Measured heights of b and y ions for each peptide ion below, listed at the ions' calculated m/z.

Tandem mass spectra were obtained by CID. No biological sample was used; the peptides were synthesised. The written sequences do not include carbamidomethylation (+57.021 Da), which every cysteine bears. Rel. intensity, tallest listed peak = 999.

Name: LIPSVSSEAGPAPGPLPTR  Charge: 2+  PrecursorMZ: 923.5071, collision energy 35
(324.228, 1) = b3
(373.219, 12) = y3
(411.260, 4) = b4
(486.303, 1) = y4
(510.329, 5) = b5
(583.356, 4) = y5
(597.361, 3) = b6
(625.330, 1) = y13(2+)
(640.378, 3) = y6
(684.393, 6) = b7
(718.381, 3) = y15(2+)
(737.430, 52) = y7
(808.468, 8) = y8
(810.423, 999) = y17(2+)
(813.435, 14) = b8
(884.472, 26) = b9
(905.520, 53) = y9
(941.494, 11) = b10
(962.542, 40) = y10
(1033.579, 23) = y11
(1038.547, 2) = b11
(1109.584, 35) = b12
(1162.621, 8) = y12
(1206.636, 3) = b13
(1249.654, 15) = y13
(1263.658, 2) = b14
(1336.686, 32) = y14
(1360.711, 1) = b15
(1435.754, 4) = y15
(1473.795, 12) = b16
(1522.786, 1) = y16
(1570.848, 1) = b17
(1619.839, 12) = y17
(1671.895, 3) = b18

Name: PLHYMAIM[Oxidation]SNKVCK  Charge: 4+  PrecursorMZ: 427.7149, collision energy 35
(136.075, 89) = immonium Y
(147.113, 22) = y1
(154.075, 1) = y2(2+)
(174.605, 19) = b3(2+)
(203.610, 10) = y3(2+)
(211.144, 58) = b2
(245.799, 3) = y6(3+)
(256.137, 46) = b4(2+)
(321.657, 85) = b5(2+)
(324.679, 23) = y5(2+)
(332.505, 30) = y8(3+)
(348.203, 175) = b3
(356.184, 27) = y9(3+)
(357.176, 49) = b6(2+)
(368.195, 32) = y6(2+)
(399.864, 130) = y10(3+)
(406.212, 104) = y3
(413.718, 48) = b7(2+)
(434.883, 9) = b11(3+)
(441.712, 77) = y7(2+)
(454.219, 47) = y11(3+)
(487.235, 29) = b8(2+)
(498.254, 204) = y8(2+)
(511.266, 177) = b4
(521.249, 11) = b13(3+)
(530.751, 12) = b9(2+)
(533.773, 999) = y9(2+)
(537.600, 171) = y13(3+)
(599.293, 206) = y10(2+)
(642.307, 29) = b5
(648.350, 16) = y5
(651.820, 20) = b11(2+)
(680.825, 80) = y11(2+)
(701.354, 19) = b12(2+)
(713.344, 60) = b6
(735.382, 23) = y6
(749.354, 2) = y12(2+)
(781.370, 1) = b13(2+)
(826.428, 14) = b7
(882.417, 10) = y7
(973.463, 2) = b8
(995.501, 2) = y8
(1060.495, 1) = b9
(1066.538, 1) = y9
(1174.538, 1) = b10
(1302.633, 1) = b11

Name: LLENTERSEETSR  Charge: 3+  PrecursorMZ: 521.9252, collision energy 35
(175.119, 1) = y1
(182.103, 1) = y3(2+)
(227.175, 81) = b2
(246.624, 1) = y4(2+)
(262.151, 3) = y2
(311.146, 1) = y5(2+)
(354.662, 1) = y6(2+)
(356.218, 12) = b3
(363.199, 13) = y3
(428.730, 11) = b7(2+)
(432.712, 12) = y7(2+)
(470.261, 5) = b4
(472.246, 7) = b8(2+)
(492.241, 36) = y4
(497.233, 31) = y8(2+)
(536.767, 13) = b9(2+)
(547.757, 22) = y9(2+)
(571.309, 5) = b5
(601.288, 11) = b10(2+)
(604.779, 83) = y10(2+)
(621.284, 6) = y5
(651.812, 7) = b11(2+)
(669.300, 999) = y11(2+)
(695.328, 1) = b12(2+)
(700.351, 1) = b6
(708.316, 14) = y6
(725.842, 120) = y12(2+)
(856.452, 1) = b7
(864.417, 1) = y7
(943.484, 1) = b8
(993.460, 1) = y8
(1072.527, 1) = b9
(1201.570, 1) = b10

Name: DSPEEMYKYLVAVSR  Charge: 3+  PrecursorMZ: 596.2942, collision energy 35
(175.119, 29) = y1
(181.113, 2) = y3(2+)
(203.066, 34) = b2
(216.632, 3) = y4(2+)
(262.151, 66) = y2
(266.166, 77) = y5(2+)
(300.119, 3) = b3
(322.708, 31) = y6(2+)
(361.219, 467) = y3
(404.240, 30) = y7(2+)
(429.162, 11) = b4
(432.257, 914) = y4
(468.287, 28) = y8(2+)
(490.705, 29) = b8(2+)
(531.325, 812) = y5
(549.819, 48) = y9(2+)
(558.204, 83) = b5
(572.237, 52) = b9(2+)
(615.339, 230) = y10(2+)
(628.779, 653) = b10(2+)
(644.409, 69) = y6
(678.313, 999) = b11(2+)
(679.860, 125) = y11(2+)
(689.245, 36) = b6
(713.832, 613) = b12(2+)
(744.382, 16) = y12(2+)
(763.366, 180) = b13(2+)
(792.908, 710) = y13(2+)
(806.882, 109) = b14(2+)
(807.472, 202) = y7
(836.424, 7) = y14(2+)
(852.308, 88) = b7
(935.567, 6) = y8
(980.403, 31) = b8
(1143.466, 60) = b9
(1229.671, 10) = y10
(1256.550, 66) = b10
(1355.619, 2) = b11
(1426.656, 1) = b12

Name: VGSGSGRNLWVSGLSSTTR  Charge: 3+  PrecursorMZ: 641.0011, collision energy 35
(244.129, 16) = b3
(276.143, 39) = y5(2+)
(276.167, 39) = y2
(301.151, 11) = b4
(301.156, 11) = b7(2+)
(358.178, 8) = b8(2+)
(361.196, 6) = y7(2+)
(377.214, 309) = y3
(388.183, 9) = b5
(404.712, 59) = y8(2+)
(414.720, 45) = b9(2+)
(445.204, 29) = b6
(454.246, 104) = y9(2+)
(464.246, 428) = y4
(507.759, 331) = b10(2+)
(547.285, 58) = y10(2+)
(551.278, 767) = y5
(557.294, 576) = b11(2+)
(600.810, 273) = b12(2+)
(601.305, 304) = b7
(603.828, 24) = y11(2+)
(629.320, 666) = b13(2+)
(664.362, 258) = y6
(685.862, 633) = b14(2+)
(715.348, 53) = b8
(721.384, 552) = y7
(729.378, 446) = b15(2+)
(767.410, 63) = y14(2+)
(772.894, 60) = b16(2+)
(808.416, 999) = y8
(823.418, 63) = b17(2+)
(828.432, 78) = b9
(839.437, 101) = y16(2+)
(873.942, 22) = b18(2+)
(907.484, 326) = y9
(911.464, 70) = y18(2+)
(1014.512, 152) = b10
(1093.564, 38) = y10
(1113.580, 58) = b11
(1200.612, 3) = b12
(1206.648, 1) = y11
(1257.633, 6) = b13

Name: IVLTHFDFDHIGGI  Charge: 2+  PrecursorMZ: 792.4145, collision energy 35
(246.145, 10) = y3
(326.244, 9) = b3
(359.229, 22) = y4
(427.292, 19) = b4
(437.209, 3) = y8(2+)
(487.261, 7) = b8(2+)
(496.288, 37) = y5
(510.743, 9) = y9(2+)
(564.350, 48) = b5
(579.272, 56) = y10(2+)
(611.315, 67) = y6
(613.304, 510) = b10(2+)
(629.796, 58) = y11(2+)
(669.846, 698) = b11(2+)
(686.338, 175) = y12(2+)
(698.356, 176) = b12(2+)
(711.419, 81) = b6
(726.867, 999) = b13(2+)
(735.872, 93) = y13(2+)
(758.383, 54) = y7
(826.446, 62) = b7
(873.410, 66) = y8
(973.514, 22) = b8
(1020.479, 118) = y9
(1088.541, 79) = b9
(1157.537, 77) = y10
(1225.600, 90) = b10
(1258.585, 48) = y11
(1338.684, 128) = b11
(1371.669, 26) = y12
(1452.727, 5) = b13
(1470.738, 1) = y13

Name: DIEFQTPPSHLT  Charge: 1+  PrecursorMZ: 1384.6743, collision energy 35
(457.241, 5) = y4
(505.229, 7) = b4
(554.293, 26) = y5
(633.288, 87) = b5
(651.346, 999) = y6
(734.336, 54) = b6
(752.394, 159) = y7
(831.388, 9) = b7
(880.452, 12) = y8
(928.441, 4) = b8
(1015.473, 19) = b9
(1027.521, 140) = y9
(1152.532, 335) = b10
(1156.563, 39) = y10
(1265.616, 535) = b11
(1269.647, 132) = y11

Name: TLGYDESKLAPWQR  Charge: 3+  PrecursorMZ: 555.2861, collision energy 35
(175.119, 1) = y1
(215.139, 52) = b2
(245.132, 1) = y3(2+)
(272.160, 5) = b3
(293.658, 39) = y4(2+)
(303.178, 3) = y2
(329.177, 5) = y5(2+)
(385.719, 1) = y6(2+)
(435.224, 6) = b4
(447.714, 4) = b8(2+)
(449.767, 3) = y7(2+)
(489.257, 39) = y3
(493.283, 16) = y8(2+)
(504.256, 14) = b9(2+)
(539.774, 70) = b10(2+)
(550.251, 1) = b5
(586.310, 146) = y4
(588.301, 7) = b11(2+)
(615.317, 35) = y10(2+)
(657.347, 13) = y5
(679.293, 4) = b6
(681.340, 2) = b12(2+)
(696.849, 19) = y11(2+)
(725.360, 999) = y12(2+)
(745.370, 1) = b13(2+)
(766.325, 2) = b7
(770.431, 6) = y6
(781.902, 8) = y13(2+)
(894.420, 6) = b8
(898.526, 2) = y7
(985.558, 1) = y8
(1007.504, 5) = b9
(1078.542, 12) = b10

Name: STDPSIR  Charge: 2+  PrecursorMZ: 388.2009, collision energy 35
(175.119, 173) = y1
(189.087, 358) = b2
(236.648, 28) = y4(2+)
(288.203, 46) = y2
(294.161, 163) = y5(2+)
(304.114, 237) = b3
(344.685, 334) = y6(2+)
(401.167, 38) = b4
(472.288, 602) = y4
(488.199, 46) = b5
(587.315, 999) = y5
(601.283, 326) = b6
(688.362, 43) = y6

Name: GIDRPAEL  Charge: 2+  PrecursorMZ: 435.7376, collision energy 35
(132.102, 147) = y1
(171.113, 218) = b2
(261.145, 49) = y2
(270.150, 1) = b5(2+)
(286.140, 80) = b3
(305.669, 12) = b6(2+)
(332.182, 9) = y3
(350.685, 3) = y6(2+)
(370.190, 798) = b7(2+)
(407.227, 24) = y7(2+)
(429.234, 294) = y4
(442.241, 193) = b4
(539.294, 13) = b5
(585.336, 114) = y5
(610.331, 203) = b6
(700.362, 928) = y6
(739.373, 999) = b7

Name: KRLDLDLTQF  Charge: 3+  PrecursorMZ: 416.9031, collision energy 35
(143.105, 1) = b2(2+)
(166.086, 136) = y1
(257.161, 2) = b4(2+)
(285.203, 3) = b2
(294.145, 23) = y2
(313.703, 5) = b5(2+)
(371.216, 9) = b6(2+)
(395.193, 7) = y3
(398.287, 23) = b3
(427.758, 36) = b7(2+)
(478.282, 144) = b8(2+)
(508.277, 3) = y4
(513.314, 1) = b4
(542.311, 999) = b9(2+)
(560.803, 1) = y9(2+)
(623.304, 1) = y5
(626.398, 1) = b5
(736.388, 1) = y6
(741.425, 2) = b6
(854.509, 1) = b7
(955.557, 1) = b8
(964.499, 1) = y8

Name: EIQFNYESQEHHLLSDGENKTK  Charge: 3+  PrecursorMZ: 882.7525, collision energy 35
(248.160, 2) = y2
(310.174, 7) = y5(2+)
(371.193, 47) = b3
(376.255, 8) = y3
(396.198, 3) = y7(2+)
(439.714, 11) = y8(2+)
(490.298, 52) = y4
(496.256, 21) = y9(2+)
(518.261, 18) = b4
(552.798, 14) = y10(2+)
(619.341, 14) = y5
(621.328, 71) = y11(2+)
(632.304, 24) = b5
(676.362, 256) = y6
(689.857, 116) = y12(2+)
(703.305, 20) = b11(2+)
(754.379, 99) = y13(2+)
(771.834, 37) = b12(2+)
(791.389, 73) = y7
(795.367, 34) = b6
(818.408, 72) = y14(2+)
(828.376, 124) = b13(2+)
(861.924, 325) = y15(2+)
(878.421, 2) = y8
(924.410, 19) = b7
(926.445, 392) = y16(2+)
(928.434, 29) = b15(2+)
(985.948, 123) = b16(2+)
(991.505, 124) = y9
(1007.977, 565) = y17(2+)
(1011.442, 9) = b8
(1014.458, 41) = b17(2+)
(1064.998, 710) = y18(2+)
(1078.980, 46) = b18(2+)
(1104.589, 48) = y10
(1136.001, 10) = b19(2+)
(1138.533, 999) = y19(2+)
(1139.500, 416) = b9
(1200.049, 72) = b20(2+)
(1202.562, 341) = y20(2+)
(1241.648, 42) = y11
(1250.572, 63) = b21(2+)
(1268.543, 7) = b10
(1378.707, 10) = y12
(1405.602, 11) = b11
(1722.841, 1) = y15
(1768.829, 2) = b14
(1851.883, 2) = y16

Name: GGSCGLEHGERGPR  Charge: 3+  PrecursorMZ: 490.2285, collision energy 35
(175.119, 4) = y1
(202.082, 26) = b3
(243.151, 18) = y4(2+)
(272.172, 3) = y2
(307.672, 8) = y5(2+)
(329.193, 10) = y3
(336.183, 76) = y6(2+)
(362.113, 17) = b4
(404.712, 138) = y7(2+)
(419.134, 8) = b5
(428.174, 5) = b9(2+)
(469.234, 217) = y8(2+)
(525.776, 86) = y9(2+)
(532.218, 6) = b6
(554.286, 999) = y10(2+)
(570.746, 9) = b11(2+)
(599.257, 7) = b12(2+)
(614.337, 2) = y5
(634.302, 650) = y11(2+)
(647.783, 7) = b13(2+)
(661.261, 11) = b7
(671.358, 3) = y6
(677.818, 197) = y12(2+)
(706.328, 3) = y13(2+)
(798.320, 14) = b8
(808.417, 2) = y7
(855.341, 2) = b9
(984.384, 2) = b10